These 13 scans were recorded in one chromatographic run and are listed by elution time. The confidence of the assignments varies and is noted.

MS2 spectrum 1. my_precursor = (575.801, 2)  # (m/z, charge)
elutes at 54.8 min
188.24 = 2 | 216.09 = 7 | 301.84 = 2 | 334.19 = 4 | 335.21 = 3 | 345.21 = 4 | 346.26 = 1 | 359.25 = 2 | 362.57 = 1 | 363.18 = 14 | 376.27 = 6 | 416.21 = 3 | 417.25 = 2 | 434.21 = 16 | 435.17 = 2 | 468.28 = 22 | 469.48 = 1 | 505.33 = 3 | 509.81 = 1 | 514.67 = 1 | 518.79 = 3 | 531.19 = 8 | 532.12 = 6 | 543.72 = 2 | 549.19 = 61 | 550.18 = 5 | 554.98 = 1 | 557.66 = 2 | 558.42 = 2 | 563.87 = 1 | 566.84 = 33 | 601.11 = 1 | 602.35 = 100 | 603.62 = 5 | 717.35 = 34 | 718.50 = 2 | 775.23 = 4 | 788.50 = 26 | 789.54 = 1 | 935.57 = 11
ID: NTFADPEK(tmt)
Match confidence: firm
Ions assigned: y3 = 602.35; b5 = 549.19; y4 = 717.35; parent-H2O++ = 566.84; y5 = 788.50; y6++ = 468.28; b4 = 434.21; b3 = 363.18; y6 = 935.57; b5-H2O = 531.19; b2 = 216.09; y1 = 376.27; b5 isotope = 550.18; b3-H2O = 345.21; b7 = 775.23; b4-H2O = 416.21; y7++ = 518.79; y2 = 505.33; y4 isotope = 718.50; a2 = 188.24; b4 isotope = 435.17; y5 isotope = 789.54

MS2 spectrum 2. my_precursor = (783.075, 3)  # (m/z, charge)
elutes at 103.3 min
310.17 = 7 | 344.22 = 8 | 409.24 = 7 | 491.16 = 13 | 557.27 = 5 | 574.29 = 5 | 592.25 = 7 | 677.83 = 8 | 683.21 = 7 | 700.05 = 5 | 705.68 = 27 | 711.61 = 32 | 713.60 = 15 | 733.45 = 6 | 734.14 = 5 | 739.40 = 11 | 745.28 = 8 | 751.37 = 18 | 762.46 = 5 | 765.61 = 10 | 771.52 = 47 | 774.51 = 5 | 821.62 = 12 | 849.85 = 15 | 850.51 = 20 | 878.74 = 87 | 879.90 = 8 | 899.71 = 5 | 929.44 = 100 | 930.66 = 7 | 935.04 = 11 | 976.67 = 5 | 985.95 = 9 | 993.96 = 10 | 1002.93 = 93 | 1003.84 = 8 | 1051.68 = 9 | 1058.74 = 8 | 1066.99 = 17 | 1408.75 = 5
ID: NTQFTGGSEAAESLAVLTHGK(tmt)
Match confidence: good
Ions assigned: y17++ = 929.44; y18++ = 1002.93; y16++ = 878.74; y19+++ = 711.61; y19++ = 1066.99; y12++ = 713.60; y15++ = 849.85; b4 = 491.16; y14++ = 821.62; y20-H2O+++ or y20-NH3+++ = 739.40; y18-H2O++ or y18-NH3++ = 993.96; y20+++ = 745.28; y11++ = 677.83; b3 = 344.22; b5 = 592.25; b5-H2O = 574.29; y12-NH3 = 1408.75

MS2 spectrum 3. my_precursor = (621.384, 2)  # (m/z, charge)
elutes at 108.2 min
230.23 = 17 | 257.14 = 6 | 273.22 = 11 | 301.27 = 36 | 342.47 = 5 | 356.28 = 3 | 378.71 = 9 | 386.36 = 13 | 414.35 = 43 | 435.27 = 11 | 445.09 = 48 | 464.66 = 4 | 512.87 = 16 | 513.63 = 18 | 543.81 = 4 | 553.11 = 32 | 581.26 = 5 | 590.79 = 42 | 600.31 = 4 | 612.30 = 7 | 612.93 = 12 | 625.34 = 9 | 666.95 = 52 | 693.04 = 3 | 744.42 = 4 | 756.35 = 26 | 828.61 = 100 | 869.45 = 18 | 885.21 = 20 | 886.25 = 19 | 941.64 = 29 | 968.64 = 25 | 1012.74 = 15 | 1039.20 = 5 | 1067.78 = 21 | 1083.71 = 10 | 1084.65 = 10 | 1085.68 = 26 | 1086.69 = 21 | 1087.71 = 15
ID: (tmt)-ALPNMLVVR
Match confidence: firm
Ions assigned: y7 = 828.61; b2 = 414.35; b1 = 301.27; y8 = 941.64; b5 = 756.35; b7 = 968.64; b8 = 1067.78; b6 = 869.45; a2 = 386.36; a1 = 273.22; b4 = 625.34; parent-H2O++ = 612.30; y2-NH3 = 257.14; y5-NH3 = 600.31; y3-NH3 = 356.28

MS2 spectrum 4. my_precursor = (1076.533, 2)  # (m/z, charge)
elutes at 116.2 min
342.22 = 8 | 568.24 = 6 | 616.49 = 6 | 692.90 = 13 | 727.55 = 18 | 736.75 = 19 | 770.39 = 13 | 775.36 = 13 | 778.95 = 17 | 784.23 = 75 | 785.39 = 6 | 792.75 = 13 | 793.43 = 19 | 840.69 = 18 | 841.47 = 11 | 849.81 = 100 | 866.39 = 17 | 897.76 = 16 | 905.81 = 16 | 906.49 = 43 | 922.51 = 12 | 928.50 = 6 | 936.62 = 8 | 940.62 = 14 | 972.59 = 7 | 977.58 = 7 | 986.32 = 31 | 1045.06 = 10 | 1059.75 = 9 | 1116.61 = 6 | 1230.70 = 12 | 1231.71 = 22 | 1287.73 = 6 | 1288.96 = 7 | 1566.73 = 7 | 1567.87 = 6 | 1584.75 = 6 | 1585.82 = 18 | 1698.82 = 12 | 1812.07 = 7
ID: (tmt)-AVHEAESYNGPSILIC(cam)Y
Match confidence: firm
Ions assigned: b14++ = 849.81; b13-H2O++ = 784.23; b16++ = 986.32; b12-H2O++ = 727.55; b6 = 866.39; b11++ = 692.90; b9 = 1230.70; y8 = 922.51; y2 = 342.22; b13-H2O = 1566.73; b8 = 1116.61; b13 = 1584.75; b10 = 1287.73; y4 = 568.24

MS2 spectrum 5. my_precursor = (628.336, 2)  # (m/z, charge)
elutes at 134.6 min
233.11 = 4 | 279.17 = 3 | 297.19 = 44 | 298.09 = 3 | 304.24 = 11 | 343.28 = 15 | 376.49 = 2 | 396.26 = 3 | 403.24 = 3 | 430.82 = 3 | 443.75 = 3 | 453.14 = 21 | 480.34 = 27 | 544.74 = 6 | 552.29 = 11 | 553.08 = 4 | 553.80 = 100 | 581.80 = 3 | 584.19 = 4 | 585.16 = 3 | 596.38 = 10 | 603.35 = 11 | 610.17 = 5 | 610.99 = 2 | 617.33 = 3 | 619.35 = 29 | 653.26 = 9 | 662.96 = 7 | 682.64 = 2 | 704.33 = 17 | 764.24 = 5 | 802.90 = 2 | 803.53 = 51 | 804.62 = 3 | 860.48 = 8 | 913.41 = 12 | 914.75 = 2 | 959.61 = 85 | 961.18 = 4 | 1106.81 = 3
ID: (tmt)-IPYTVGVM(ox)M
Match confidence: good
Ions assigned: b7 = 959.61; b5 = 803.53; y2 = 297.19; parent-H2O++ = 619.35; y4 = 453.14; b4 = 704.33; b1 = 343.28; y8 = 913.41; b3 = 603.35; y5 = 552.29; y6 = 653.26; b6 = 860.48; y3 = 396.26; b5 isotope = 804.62; y2-H2O = 279.17

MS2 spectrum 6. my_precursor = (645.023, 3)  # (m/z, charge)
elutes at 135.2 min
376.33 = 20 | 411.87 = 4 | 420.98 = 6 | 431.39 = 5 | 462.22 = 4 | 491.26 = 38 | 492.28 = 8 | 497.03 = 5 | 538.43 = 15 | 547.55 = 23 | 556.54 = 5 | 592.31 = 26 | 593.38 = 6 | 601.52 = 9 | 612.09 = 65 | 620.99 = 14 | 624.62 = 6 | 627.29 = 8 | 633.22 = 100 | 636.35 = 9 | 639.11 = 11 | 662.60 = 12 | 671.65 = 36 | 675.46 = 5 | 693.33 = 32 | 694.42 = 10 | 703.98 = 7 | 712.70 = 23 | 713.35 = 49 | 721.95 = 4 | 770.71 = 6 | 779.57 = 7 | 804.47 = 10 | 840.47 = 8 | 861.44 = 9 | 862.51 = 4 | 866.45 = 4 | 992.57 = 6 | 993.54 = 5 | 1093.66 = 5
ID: (tmt)-LTNFVGMTFTTDK(tmt)
Match confidence: firm
Ions assigned: b9-H2O++ = 612.09; y2 = 491.26; b10++ = 671.65; y4 = 693.33; y3 = 592.31; b8++ = 547.55; y1 = 376.33; b8-H2O++ = 538.43; b9++ = 620.99; b10-H2O++ = 662.60; parent-H2O+++ = 639.11; y4 isotope = 694.42; b5 = 804.47; b6 = 861.44; y5 = 840.47; y2 isotope = 492.28; b12++ = 779.57; b7 = 992.57; y3 isotope = 593.38; y4-H2O = 675.46; b6++ = 431.39; b8 = 1093.66; b7 isotope = 993.54; y6-H2O++ = 462.22; b6 isotope = 862.51; b11++ = 721.95

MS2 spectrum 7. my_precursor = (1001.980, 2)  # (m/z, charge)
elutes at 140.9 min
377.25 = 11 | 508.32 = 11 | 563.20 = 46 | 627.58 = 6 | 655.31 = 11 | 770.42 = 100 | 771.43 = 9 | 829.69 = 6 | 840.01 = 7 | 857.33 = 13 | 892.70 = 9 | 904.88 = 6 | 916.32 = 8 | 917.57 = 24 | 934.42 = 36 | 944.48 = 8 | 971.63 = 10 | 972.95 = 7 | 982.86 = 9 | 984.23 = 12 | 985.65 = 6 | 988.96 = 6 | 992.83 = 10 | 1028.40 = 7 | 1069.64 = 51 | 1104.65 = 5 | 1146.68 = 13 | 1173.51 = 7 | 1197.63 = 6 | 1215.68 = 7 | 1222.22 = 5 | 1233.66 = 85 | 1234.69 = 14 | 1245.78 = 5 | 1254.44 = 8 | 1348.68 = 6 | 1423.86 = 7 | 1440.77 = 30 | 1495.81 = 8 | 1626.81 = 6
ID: (tmt)-FMFDSPDQGADLFAGR
Match confidence: firm
Ions assigned: b4 = 770.42; y12 = 1233.66; b7 = 1069.64; y5 = 563.20; y9 = 934.42; b11 = 1440.77; y9-NH3 = 917.57; y12 isotope = 1234.69; b5 = 857.33; y11 = 1146.68; b3 = 655.31; b1 = 377.25; b2 = 508.32; parent-H2O++ = 992.83; b4 isotope = 771.43; y14 = 1495.81; y9-H2O = 916.32; b9 = 1254.44; y12-H2O = 1215.68; y15 = 1626.81; a3 = 627.58; b8 = 1197.63; y13 = 1348.68

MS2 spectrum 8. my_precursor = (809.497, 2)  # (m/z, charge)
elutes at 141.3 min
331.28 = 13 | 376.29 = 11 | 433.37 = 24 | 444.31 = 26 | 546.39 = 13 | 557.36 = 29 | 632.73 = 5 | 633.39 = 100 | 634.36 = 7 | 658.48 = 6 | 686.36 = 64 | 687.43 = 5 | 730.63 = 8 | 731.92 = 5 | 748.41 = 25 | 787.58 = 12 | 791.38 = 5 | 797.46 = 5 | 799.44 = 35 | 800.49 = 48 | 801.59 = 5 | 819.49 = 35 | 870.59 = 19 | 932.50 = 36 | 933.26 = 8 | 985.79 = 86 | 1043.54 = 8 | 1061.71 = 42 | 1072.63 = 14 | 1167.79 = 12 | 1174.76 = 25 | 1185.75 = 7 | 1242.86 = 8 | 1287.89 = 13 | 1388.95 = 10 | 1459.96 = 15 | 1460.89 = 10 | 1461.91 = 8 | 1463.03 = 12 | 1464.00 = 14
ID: (tmt)-TLLEIADSLGK(tmt)
Match confidence: firm
Ions assigned: y4 = 633.39; b7 = 985.79; b4 = 686.36; parent-H2O++ = 800.49; y8 = 1061.71; y7 = 932.50; y6 = 819.49; b5 = 799.44; b3 = 557.36; b2 = 444.31; y9 = 1174.76; y5 = 748.41; y2 = 433.37; b6 = 870.59; b8 = 1072.63; b1 = 331.28; y10 = 1287.89; y3 = 546.39; b9-H2O = 1167.79; y1 = 376.29; b10 = 1242.86; y8-H2O = 1043.54; y4 isotope = 634.36; b9 = 1185.75; a4 = 658.48; b4 isotope = 687.43

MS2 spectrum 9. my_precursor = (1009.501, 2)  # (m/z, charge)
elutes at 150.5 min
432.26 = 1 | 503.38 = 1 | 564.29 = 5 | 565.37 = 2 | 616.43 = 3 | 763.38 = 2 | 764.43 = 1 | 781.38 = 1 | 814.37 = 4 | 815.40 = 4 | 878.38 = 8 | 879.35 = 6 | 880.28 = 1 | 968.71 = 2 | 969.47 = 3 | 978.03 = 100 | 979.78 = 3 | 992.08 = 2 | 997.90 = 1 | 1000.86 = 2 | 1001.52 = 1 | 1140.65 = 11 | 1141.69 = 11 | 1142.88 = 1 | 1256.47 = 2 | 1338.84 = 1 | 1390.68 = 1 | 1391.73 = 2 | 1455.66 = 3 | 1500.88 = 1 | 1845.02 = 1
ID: (tmt)-AMAIM(ox)N(deam)SFINDIFER
Match confidence: good
Ions assigned: y9 = 1140.65; b6 = 878.38; b6 isotope = 879.35; y4 = 564.29; b4 = 616.43; y4 isotope = 565.37; b5 = 763.38; b2 = 432.26

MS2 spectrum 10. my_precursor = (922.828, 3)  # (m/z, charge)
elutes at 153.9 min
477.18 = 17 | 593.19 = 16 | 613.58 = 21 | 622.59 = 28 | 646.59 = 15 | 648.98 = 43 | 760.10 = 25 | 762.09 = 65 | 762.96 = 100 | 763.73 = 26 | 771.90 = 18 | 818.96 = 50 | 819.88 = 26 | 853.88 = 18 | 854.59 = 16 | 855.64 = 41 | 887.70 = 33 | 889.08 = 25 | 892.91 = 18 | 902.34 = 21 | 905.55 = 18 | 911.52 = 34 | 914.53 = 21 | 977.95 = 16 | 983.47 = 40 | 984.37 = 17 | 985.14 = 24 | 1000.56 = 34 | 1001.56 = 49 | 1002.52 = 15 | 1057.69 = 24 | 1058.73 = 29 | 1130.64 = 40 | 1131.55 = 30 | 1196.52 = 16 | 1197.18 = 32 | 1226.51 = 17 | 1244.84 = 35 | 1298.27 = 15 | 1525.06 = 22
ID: (tmt)-DITSIQLGPAAQVLFEM(ox)DDTK(tmt)
Match confidence: good
Ions assigned: b14++ = 818.96; b11++ = 648.98; y13++ = 855.64; y7 = 1130.64; y6 = 983.47; b7 = 1000.56; b6 = 887.70; y7 isotope = 1131.55; y8++ = 622.59; b8 = 1057.69; b10++ = 613.58; b15++ = 892.91; y6 isotope = 984.37; y2 = 477.18; y8-NH3 = 1226.51; b20++ = 1196.52; y5 = 854.59; b4 = 646.59

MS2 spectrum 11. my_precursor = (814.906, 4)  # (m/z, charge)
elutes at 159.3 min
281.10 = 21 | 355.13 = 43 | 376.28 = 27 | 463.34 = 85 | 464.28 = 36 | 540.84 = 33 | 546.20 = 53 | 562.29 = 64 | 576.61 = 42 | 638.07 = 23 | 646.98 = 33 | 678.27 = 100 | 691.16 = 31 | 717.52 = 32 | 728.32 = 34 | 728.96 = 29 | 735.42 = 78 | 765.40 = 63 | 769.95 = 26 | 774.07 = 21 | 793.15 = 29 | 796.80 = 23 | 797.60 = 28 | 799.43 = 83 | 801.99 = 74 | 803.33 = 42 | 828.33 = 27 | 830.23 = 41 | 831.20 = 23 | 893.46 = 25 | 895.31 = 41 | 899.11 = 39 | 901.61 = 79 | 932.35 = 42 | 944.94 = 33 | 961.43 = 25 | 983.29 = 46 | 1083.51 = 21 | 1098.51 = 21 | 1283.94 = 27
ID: (tmt)-YFQDLTTADALEGFYDSN(deam)GNLEVSK(tmt)
Match confidence: fair
Other candidates: (tmt)-YFQDLTTADALEGFYDSNGN(deam)LEVSK(tmt) [speculative]
Too few site-determining ions to place the modification firmly.
Ions assigned (best match): y2 = 463.34; b12++ = 799.43; b14++ = 901.61; y12++ = 801.99; y3 = 562.29; b15++ = 983.29; y13++ = 830.23; y14++ = 895.31; y2 isotope = 464.28; y11++ = 728.32; y10++ = 646.98; y4 = 691.16; y12-H2O++ or y12-NH3++ = 793.15; y1 = 376.28; b21++ = 1283.94; b13++ = 828.33; b7 = 1098.51

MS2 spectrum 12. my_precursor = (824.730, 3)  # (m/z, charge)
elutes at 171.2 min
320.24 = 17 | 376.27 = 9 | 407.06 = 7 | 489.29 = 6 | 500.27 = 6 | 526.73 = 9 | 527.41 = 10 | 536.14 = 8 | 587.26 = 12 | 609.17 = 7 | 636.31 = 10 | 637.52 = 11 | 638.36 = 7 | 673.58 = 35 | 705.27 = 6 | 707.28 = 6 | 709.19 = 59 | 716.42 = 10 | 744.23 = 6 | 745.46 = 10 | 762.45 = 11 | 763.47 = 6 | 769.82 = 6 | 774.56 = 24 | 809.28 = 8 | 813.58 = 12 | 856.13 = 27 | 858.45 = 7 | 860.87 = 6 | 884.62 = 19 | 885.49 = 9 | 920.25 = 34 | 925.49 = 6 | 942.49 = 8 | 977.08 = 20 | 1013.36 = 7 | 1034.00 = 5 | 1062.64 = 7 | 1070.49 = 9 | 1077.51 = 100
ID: (tmt)-GVNPDEASAFGAAMYGALNSPGF
Match confidence: good
Ions assigned: b20++ = 1077.51; b13++ = 709.19; b12++ = 673.58; b17++ = 920.25; b15++ = 856.13; b14++ = 774.56; b16++ or a7 = 884.62; y3 = 320.24; a6 = 813.58; y8 = 762.45; y8-NH3 = 745.46; b9 = 1070.49; y4 = 407.06; b3 = 500.27; y9 = 925.49; y7 = 705.27; y8 isotope = 763.47

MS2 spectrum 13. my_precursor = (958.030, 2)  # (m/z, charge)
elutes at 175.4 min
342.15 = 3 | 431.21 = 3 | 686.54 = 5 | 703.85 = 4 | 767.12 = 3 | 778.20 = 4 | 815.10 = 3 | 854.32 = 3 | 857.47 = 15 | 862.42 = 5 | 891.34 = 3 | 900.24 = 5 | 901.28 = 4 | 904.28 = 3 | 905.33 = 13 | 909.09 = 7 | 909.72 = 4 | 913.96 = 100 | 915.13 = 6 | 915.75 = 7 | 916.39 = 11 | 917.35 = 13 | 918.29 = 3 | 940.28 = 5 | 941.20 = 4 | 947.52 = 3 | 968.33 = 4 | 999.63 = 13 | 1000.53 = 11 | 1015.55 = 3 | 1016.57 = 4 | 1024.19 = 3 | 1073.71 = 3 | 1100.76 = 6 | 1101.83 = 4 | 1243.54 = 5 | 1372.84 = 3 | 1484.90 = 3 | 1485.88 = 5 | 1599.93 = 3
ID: (tmt)-WSGLNLVTGDVINNLA
Match confidence: fair
Ions assigned: b7 = 999.63; y9 = 916.39; b8 = 1100.76; b8 isotope = 1101.83; b12 = 1484.90; y4 = 431.21; y10 = 1015.55

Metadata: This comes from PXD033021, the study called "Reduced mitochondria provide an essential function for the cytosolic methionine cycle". In terms of species, the sample is from Paratrimastix pyriformis. Conditions of this sample: material: cells; tmt channels: differential centrifugation subcellular fractions (LOPIT). Proteins were digested with trypsin. Instrument used: Orbitrap Fusion. Fragmentation used: CID. Fragments were measured at unit resolution, so match them within 0.5 m/z.